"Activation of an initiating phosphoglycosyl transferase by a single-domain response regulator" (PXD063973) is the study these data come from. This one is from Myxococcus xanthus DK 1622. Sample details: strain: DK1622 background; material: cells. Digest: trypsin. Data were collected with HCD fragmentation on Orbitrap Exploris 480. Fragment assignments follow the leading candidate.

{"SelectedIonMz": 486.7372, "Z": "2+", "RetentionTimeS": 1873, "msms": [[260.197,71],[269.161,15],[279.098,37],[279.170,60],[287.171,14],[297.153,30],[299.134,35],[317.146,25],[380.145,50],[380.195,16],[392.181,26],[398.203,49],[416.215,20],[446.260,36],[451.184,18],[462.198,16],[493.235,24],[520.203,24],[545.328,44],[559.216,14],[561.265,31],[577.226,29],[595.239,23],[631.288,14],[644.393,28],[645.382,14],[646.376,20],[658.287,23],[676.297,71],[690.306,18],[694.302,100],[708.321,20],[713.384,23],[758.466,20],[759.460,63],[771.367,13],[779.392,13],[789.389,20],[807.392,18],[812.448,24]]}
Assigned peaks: 279.170 (y2 +LF) | 416.215 (b5) | 694.302 (b7 +YD) | 807.392 (b8 +L) | 297.153 (b4-H2O) | 398.203 (b5-H2O) | 561.265 (b6-H2O) | 676.297 (b7-H2O) | 789.389 (b8-H2O) | 779.392 (a8) | 317.146 (internal GSAT) | 380.145 (internal TYD) | 392.181 (internal YDL) | 451.184 (internal ATYD)
Proposed sequence: VGSATYDLF
Confidence in the match: 0.55
Neutral mass: 971.460 Da